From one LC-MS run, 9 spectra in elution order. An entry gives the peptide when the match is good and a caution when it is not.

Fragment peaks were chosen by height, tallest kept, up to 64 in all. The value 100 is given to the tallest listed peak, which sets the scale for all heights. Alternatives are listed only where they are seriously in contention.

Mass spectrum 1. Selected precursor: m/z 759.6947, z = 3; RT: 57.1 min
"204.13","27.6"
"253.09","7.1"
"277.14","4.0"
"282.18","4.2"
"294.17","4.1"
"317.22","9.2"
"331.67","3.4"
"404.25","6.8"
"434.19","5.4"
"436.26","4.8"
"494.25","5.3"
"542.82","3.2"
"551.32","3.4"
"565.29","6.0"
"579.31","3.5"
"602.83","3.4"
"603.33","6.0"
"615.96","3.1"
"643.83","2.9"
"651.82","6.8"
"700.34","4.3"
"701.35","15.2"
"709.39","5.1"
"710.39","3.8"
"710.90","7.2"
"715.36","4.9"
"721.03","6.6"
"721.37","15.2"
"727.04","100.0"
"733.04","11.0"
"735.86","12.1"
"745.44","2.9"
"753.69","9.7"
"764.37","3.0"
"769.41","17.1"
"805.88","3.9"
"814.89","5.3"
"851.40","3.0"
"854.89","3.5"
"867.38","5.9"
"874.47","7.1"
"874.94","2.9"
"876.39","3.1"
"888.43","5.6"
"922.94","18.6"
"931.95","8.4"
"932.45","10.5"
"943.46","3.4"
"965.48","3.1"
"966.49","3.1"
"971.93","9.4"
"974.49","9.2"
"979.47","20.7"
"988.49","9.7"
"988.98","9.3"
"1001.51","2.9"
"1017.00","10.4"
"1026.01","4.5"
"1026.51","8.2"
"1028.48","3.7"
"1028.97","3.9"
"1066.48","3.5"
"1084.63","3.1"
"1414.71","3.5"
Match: HRAEAPPLEREDS(ph)GTFSLGK
Confidence: 99%
Runners-up: -
Modified residues: phosphorylation on S13; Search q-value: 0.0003; Protein's organism: Homo sapiens
Ions assigned: 727.04 prec-H3PO4³⁺, 204.13 y2, 701.35 b12²⁺, 735.86 b13-H3PO4²⁺, 932.45 b17-H3PO4²⁺ M+1, 1017.00 b19-H3PO4²⁺, 988.49 b18-H3PO4²⁺, 753.69 prec-H2O³⁺, 971.93 b17-H2O²⁺, 317.22 y3, 931.95 b17-H3PO4²⁺, 404.25 y4, 565.29 b5, 888.43 b16-H3PO4²⁺, 814.89 b15-H3PO4²⁺, 494.25 b4, 709.39 y7, 294.17 b2, 277.14 b2-NH3, 1028.97 b18-NH3²⁺, 854.89 b15-H2O²⁺, 579.31 b10²⁺, 331.67 b6²⁺, 943.46 y18-H3PO4²⁺, 551.32 y5, 876.39 y8, 764.37 b14-H3PO4²⁺, 1001.51 b9, 643.83 b11²⁺

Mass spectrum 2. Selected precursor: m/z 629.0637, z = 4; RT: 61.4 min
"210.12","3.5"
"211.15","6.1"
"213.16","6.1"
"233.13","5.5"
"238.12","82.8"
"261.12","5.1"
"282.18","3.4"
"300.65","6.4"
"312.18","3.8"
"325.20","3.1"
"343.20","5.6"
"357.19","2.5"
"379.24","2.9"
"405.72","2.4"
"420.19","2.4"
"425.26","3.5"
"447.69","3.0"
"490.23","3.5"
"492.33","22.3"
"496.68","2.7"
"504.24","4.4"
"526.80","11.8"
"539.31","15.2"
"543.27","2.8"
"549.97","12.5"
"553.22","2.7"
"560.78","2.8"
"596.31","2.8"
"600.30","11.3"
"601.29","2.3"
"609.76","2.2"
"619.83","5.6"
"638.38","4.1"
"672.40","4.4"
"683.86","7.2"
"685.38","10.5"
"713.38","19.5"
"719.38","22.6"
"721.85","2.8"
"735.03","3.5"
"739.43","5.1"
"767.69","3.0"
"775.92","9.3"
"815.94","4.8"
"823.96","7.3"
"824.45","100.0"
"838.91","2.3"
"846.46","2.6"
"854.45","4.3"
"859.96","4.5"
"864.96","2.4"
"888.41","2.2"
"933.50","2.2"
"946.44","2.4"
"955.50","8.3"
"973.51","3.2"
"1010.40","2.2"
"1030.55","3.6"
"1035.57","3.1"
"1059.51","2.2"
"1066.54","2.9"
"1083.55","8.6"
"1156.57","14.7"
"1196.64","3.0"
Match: VLATEDRS(ph)DHLIQTDTVNLHR
Confidence: 55%
Runners-up: VLAT(ph)EDRSDHLIQTDTVNLHR (35%)
Same sequence; the site is what is uncertain.
Protein's organism: Homo sapiens
Ions assigned (best match): 539.31 y4, 1083.55 y9, 955.50 y8, 213.16 b2, 739.43 y6, 854.45 y7, 638.38 y5, 312.18 y2, 425.26 y3, 1196.64 y10, 767.69 y19³⁺, 838.91 b15-H3PO4²⁺

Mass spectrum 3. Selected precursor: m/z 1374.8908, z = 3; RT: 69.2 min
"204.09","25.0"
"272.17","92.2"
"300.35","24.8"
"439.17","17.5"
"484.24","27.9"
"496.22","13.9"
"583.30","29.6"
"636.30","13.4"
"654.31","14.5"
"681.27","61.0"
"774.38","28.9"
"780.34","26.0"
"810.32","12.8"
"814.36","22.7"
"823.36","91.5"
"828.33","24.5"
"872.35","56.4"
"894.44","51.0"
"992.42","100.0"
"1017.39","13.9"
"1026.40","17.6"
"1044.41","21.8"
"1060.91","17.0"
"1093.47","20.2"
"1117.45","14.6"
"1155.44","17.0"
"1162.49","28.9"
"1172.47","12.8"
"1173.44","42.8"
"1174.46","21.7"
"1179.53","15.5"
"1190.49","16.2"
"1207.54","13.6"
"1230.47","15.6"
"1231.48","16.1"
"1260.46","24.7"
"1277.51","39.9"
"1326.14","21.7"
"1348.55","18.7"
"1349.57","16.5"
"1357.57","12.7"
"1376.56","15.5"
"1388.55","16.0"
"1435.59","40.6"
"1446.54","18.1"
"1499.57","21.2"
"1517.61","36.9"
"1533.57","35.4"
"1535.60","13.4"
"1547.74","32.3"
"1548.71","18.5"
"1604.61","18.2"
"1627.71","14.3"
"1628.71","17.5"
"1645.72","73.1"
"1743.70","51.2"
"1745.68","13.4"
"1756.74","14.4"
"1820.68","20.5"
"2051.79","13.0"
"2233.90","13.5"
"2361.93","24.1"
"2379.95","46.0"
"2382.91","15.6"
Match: EGTHATC(cam)ASEEGGTESSESGSSLQPLSADS(ph)TPDVNQS(ph)PR
Confidence: 99%
Runners-up: -
Modified residues: carbamidomethylation on C7, phosphorylation on S30 and phosphorylation on S37; Protein's organism: Homo sapiens
Ions assigned: 992.42 y8, 272.17 y2, 823.36 y15-H3PO4²⁺, 1645.72 y15-H3PO4, 681.27 y5, 872.35 y15²⁺, 1743.70 y15, 894.44 y8-H3PO4, 2379.95 b24, 1173.44 b11, 1435.59 y13-H3PO4, 1277.51 y11-H3PO4, 1517.61 b15, 1533.57 y13, 583.30 y5-H3PO4, 1162.49 y10-H3PO4, 484.24 PLSAD internal, 780.34 y6, 204.09 b4-H2O²⁺, 1260.46 y10, 828.33 b8, 2361.93 b24-H2O, 1044.41 b10, 1499.57 b15-H2O, 1820.68 b18, 1093.47 y9, 1348.55 y12-H3PO4, 1604.61 b16, 1446.54 y12, 1026.40 b21²⁺, 439.17 y3, 1060.91 b22-H2O²⁺, 1155.44 b11-H2O, 1190.49 b24²⁺, 1231.48 b12 M+1, 1388.55 b14, 1230.47 b12, 1117.45 b23-H2O²⁺, 1017.39 b21-H2O²⁺, 496.22 b5, 2233.90 b23-H2O, 2051.79 b21, 810.32 b8-H2O

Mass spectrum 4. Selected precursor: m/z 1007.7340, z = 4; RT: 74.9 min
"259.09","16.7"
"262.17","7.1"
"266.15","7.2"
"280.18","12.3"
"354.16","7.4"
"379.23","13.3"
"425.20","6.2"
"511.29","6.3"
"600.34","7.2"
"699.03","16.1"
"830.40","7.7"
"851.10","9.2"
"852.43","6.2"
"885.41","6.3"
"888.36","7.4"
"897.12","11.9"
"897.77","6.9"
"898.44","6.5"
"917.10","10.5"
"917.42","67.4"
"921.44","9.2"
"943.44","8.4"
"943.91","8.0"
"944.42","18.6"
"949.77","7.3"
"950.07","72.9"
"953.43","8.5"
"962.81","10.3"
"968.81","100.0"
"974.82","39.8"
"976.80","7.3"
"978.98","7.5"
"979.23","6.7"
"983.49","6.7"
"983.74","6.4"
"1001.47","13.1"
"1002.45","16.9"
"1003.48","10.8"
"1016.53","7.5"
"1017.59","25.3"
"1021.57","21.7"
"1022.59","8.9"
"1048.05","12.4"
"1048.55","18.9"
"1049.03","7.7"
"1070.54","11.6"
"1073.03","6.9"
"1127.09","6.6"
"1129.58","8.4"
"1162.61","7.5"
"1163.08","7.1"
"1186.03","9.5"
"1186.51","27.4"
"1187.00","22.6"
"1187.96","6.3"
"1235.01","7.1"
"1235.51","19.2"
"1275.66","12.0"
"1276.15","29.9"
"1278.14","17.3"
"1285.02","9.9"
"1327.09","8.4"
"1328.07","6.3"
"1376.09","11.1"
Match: EELAEAEIIKDS(ph)PDSPEPPNKKPLVEM(ox)DETPQVEK
Confidence: 35%
Runners-up: EELAEAEIIKDSPDS(ph)PEPPNKKPLVEM(ox)DETPQVEK (25%); anything else (40%)
Same sequence; the site is what is uncertain.
Ions assigned (best match): 1048.55 y18²⁺ M+1, 259.09 b2, 699.03 y18³⁺, 1048.05 y18²⁺, 1003.48 prec-NH3⁴⁺, 354.16 b3-H2O, 600.34 y5, 425.20 b4-H2O

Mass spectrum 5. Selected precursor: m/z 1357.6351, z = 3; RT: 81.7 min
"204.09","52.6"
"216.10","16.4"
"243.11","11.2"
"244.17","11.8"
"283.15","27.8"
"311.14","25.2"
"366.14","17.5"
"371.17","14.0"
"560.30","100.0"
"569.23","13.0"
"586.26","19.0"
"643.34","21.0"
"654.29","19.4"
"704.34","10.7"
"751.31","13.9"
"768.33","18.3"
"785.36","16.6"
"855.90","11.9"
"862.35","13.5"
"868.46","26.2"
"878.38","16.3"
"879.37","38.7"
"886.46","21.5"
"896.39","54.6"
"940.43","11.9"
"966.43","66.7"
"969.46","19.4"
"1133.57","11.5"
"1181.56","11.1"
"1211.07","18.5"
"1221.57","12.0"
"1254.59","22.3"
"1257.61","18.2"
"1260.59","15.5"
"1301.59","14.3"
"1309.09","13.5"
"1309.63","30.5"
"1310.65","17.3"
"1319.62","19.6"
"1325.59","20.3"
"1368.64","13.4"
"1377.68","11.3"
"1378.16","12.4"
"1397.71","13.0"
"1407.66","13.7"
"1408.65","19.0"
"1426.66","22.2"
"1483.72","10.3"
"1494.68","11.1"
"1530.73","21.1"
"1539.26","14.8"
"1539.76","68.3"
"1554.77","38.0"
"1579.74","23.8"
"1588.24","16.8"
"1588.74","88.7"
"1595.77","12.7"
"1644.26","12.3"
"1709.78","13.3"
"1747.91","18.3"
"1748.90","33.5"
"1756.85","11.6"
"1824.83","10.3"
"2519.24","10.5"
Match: FYSQQNQPNLDTQSGPESLLNSQSPESKPQT(ph)PSQTK
Confidence: 90%
Runners-up: -
Modified residues: phosphorylation on T31; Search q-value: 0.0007; Protein's organism: Homo sapiens
Ions assigned: 560.30 y5, 966.43 y8, 896.39 b7, 879.37 b7-NH3, 1309.63 y24-NH3²⁺, 283.15 a2, 868.46 y8-H3PO4, 311.14 b2, 1579.74 y29-NH3²⁺, 1530.73 y28-H2O²⁺, 643.34 y6-H3PO4, 654.29 b5, 1408.65 y12 M+1, 768.33 b6, 1588.24 y29²⁺, 216.10 SQ internal, 878.38 b7-H2O, 1539.26 y29-H3PO4²⁺, 371.17 y6²⁺, 751.31 b6-NH3, 1407.66 y12, 1368.64 y25²⁺, 1709.78 y15, 243.11 QN internal, 1494.68 y13, 1181.56 y10, 704.34 y12²⁺

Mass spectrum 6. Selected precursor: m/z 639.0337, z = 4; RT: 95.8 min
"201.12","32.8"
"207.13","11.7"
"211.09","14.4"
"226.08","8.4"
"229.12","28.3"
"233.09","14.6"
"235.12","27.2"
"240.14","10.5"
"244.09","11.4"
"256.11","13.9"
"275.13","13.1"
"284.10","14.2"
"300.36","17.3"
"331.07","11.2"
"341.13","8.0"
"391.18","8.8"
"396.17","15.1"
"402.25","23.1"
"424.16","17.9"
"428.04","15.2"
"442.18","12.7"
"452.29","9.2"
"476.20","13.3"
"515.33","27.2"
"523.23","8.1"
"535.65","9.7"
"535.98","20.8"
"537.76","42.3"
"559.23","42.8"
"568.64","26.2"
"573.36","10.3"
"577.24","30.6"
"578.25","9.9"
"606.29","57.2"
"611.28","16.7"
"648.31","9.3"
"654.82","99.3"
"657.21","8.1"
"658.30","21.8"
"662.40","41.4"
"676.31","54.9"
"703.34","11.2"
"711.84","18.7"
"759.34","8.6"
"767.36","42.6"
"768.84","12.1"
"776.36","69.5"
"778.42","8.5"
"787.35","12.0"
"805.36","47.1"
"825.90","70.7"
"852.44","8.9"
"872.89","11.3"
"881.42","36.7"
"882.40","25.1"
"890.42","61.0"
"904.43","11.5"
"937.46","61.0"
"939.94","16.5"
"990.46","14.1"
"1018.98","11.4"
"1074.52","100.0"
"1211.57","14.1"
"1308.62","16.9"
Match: YS(ph)WGTVEVENPHHC(cam)DFLNLR
Confidence: 99%
Runners-up: -
Modified residues: phosphorylation on S2 and carbamidomethylation on C14; Protein's organism: Homo sapiens
Ions assigned: 1074.52 y8, 654.82 y10²⁺, 825.90 y13²⁺, 776.36 y12²⁺, 937.46 y7, 890.42 y14²⁺, 606.29 y9²⁺, 676.31 b6-H3PO4, 805.36 b7-H3PO4, 767.36 y12-H2O²⁺, 537.76 y8²⁺, 662.40 y5, 881.42 y14-H2O²⁺, 201.12 TV internal, 577.24 b5-H3PO4, 229.12 VE internal, 515.33 y4, 235.12 PH internal, 402.25 y3, 711.84 y11²⁺, 1308.62 y10, 939.94 y15²⁺, 233.09 b2-H3PO4, 1211.57 y9, 990.46 y16²⁺, 476.20 b4-H3PO4, 275.13 HH internal, 207.13 PH-CO internal, 904.43 b8-H3PO4, 1018.98 y17²⁺, 244.09 EN internal, 331.07 b2, 703.34 y11-NH3²⁺, 226.08 EN-H2O internal, 657.21 b5-H2O

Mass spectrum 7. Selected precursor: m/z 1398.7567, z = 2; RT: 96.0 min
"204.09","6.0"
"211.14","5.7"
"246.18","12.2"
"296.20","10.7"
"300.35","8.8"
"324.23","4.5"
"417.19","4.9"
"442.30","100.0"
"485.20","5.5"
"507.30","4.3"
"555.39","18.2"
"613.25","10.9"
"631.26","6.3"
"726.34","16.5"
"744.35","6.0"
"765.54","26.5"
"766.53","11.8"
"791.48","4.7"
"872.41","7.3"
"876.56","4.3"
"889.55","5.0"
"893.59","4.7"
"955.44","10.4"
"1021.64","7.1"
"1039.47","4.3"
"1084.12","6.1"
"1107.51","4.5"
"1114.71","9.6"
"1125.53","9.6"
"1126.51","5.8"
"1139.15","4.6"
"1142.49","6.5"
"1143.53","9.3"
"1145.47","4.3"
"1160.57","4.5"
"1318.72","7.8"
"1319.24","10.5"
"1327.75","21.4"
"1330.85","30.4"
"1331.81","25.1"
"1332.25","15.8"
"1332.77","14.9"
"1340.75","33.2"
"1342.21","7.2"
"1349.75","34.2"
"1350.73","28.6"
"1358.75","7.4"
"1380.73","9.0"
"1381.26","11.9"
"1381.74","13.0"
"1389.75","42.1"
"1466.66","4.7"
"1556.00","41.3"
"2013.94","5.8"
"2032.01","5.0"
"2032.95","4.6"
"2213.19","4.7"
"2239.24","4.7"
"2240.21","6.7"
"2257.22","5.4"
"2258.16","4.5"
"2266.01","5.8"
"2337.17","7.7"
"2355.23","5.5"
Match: EGSTQQLQTTS(ph)PKPLVQQPILPVVK
Confidence: 80%
Runners-up: EGSTQQLQT(ph)TSPKPLVQQPILPVVK (5%); anything else (15%)
Same sequence; the site is what is uncertain.
Protein's organism: Homo sapiens
Ions assigned (best match): 442.30 y4, 1389.75 prec-H2O²⁺, 1556.00 y14, 1349.75 prec-H3PO4²⁺, 1330.85 y12, 555.39 y5, 726.34 b7-H2O, 246.18 y2, 613.25 b6-H2O, 296.20 PVV internal, 955.44 b9-H2O, 1143.53 b11-H3PO4, 2337.17 b21-H2O, 872.41 b8, 1021.64 y9, 631.26 b6, 744.35 b7, 2013.94 b18-H2O, 211.14 PL internal, 2355.23 b21, 485.20 b5-H2O, 2257.22 b21-H3PO4, 2032.01 b18, 893.59 y8, 1466.66 b13, 1139.15 y20-NH3²⁺, 324.23 PIL internal, 876.56 y8-NH3

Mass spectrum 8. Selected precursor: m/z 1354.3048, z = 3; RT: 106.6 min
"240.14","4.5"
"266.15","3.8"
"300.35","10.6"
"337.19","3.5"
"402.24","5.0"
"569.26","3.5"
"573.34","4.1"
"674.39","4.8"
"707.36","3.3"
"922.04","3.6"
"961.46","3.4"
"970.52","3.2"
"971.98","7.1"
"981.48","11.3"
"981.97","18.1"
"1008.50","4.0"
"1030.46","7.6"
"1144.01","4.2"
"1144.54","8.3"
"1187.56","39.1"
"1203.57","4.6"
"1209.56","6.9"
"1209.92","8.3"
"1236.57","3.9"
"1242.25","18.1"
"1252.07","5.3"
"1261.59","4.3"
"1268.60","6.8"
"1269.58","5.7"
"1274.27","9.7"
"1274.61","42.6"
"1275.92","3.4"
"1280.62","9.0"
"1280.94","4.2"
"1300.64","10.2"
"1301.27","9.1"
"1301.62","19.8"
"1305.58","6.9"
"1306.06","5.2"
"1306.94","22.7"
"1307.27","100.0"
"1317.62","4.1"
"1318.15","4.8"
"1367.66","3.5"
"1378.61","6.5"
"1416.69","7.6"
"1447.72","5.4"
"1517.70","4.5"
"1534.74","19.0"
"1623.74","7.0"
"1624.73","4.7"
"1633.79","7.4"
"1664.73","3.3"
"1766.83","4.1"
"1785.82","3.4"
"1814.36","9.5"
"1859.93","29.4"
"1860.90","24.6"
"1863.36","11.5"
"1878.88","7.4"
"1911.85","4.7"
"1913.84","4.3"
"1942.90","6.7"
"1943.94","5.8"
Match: AAPPPPALT(ph)PDSQTVDSSC(cam)KTPEVSFLPEEATEEAGVR
Confidence: 35%
Runners-up: AAPPPPALTPDSQTVDSSC(cam)KT(ph)PEVSFLPEEATEEAGVR (30%); AAPPPPALTPDS(ph)QTVDSSC(cam)KTPEVSFLPEEATEEAGVR (5%); AAPPPPALTPDSQTVDSS(ph)C(cam)KTPEVSFLPEEATEEAGVR (5%); anything else (25%)
Same sequence; the site is what is uncertain.
Ions assigned (best match): 1307.27 y36³⁺ M+1, 1187.56 y11, 1859.93 y17, 1306.94 y36³⁺, 1534.74 y14, 1300.64 y12, 1633.79 y15, 971.98 y18-H2O²⁺, 1305.58 b13-H2O, 1942.90 y18-H2O, 1943.94 y18-NH3, 1269.58 y23²⁺, 1447.72 y13, 402.24 y4, 1624.73 y30-H3PO4²⁺, 1203.57 y22-NH3²⁺, 1517.70 y14-NH3, 240.14 b3, 573.34 PPPPAL internal, 266.15 y5²⁺, 337.19 b4, 961.46 y9, 1664.73 y30-H2O²⁺

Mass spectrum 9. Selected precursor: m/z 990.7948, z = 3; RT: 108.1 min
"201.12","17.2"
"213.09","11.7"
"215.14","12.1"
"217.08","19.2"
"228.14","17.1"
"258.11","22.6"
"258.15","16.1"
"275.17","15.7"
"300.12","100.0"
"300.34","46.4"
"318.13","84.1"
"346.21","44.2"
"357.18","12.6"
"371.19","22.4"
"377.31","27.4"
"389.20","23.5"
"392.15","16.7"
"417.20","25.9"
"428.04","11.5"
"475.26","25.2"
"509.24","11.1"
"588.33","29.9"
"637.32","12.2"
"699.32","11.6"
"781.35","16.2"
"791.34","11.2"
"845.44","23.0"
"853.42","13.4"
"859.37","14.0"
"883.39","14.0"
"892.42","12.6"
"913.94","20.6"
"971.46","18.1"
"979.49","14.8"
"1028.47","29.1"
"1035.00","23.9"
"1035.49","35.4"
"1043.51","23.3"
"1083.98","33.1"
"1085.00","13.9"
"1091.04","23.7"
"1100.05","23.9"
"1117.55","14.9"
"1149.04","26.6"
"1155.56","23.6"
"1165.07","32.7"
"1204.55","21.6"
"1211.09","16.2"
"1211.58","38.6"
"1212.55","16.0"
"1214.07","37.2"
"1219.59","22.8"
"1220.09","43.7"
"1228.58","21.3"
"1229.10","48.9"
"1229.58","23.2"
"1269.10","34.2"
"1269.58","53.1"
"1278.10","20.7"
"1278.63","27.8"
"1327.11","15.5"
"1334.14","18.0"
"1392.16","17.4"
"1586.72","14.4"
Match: TSEVQELQNDLDRETSS(ph)LQELEAQK
Confidence: 55%
Runners-up: TSEVQELQNDLDRETS(ph)SLQELEAQK (40%); TSEVQELQNDLDRET(ph)SSLQELEAQK (5%)
Same sequence; the site is what is uncertain.
Protein's organism: Homo sapiens
Ions assigned (best match): 300.12 b3-H2O, 318.13 b3, 346.21 y3, 1269.10 y21-NH3²⁺, 1083.98 y18-NH3²⁺, 588.33 y5, 1028.47 y17²⁺, 1149.04 y19²⁺, 417.20 b4, 475.26 y4, 1100.05 y19-H3PO4²⁺, 389.20 a4, 1043.51 y18-H3PO4²⁺, 845.44 y7, 258.11 QE internal, 371.19 QEL internal, 1204.55 y20-H2O²⁺, 1228.58 y21-H3PO4²⁺, 913.94 y15²⁺, 217.08 SE internal, 971.46 y16²⁺, 228.14 VQ internal, 258.15 y2-NH3, 1212.55 y10, 275.17 y2, 1327.11 y22²⁺, 979.49 y17-H3PO4²⁺, 357.18 EVQ internal

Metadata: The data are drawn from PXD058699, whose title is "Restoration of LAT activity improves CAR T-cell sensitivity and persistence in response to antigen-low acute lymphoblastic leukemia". In terms of species, the sample is from Homo sapiens. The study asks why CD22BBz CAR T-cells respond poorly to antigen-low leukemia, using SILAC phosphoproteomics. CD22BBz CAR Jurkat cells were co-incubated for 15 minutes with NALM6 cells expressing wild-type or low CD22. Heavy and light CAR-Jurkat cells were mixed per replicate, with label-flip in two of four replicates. Recorded for this sample: strain: Jurkat (CD22BBz CAR clone) co-incubated with NALM6; material: cells; time: 15 min co-incubation; extract: phosphopeptides (TiO2 and Fe-NTA enrichment); fraction: high pH fraction 11. Protein digestion was performed with trypsin. Spectra were recorded on Q Exactive HF-X using HCD fragmentation.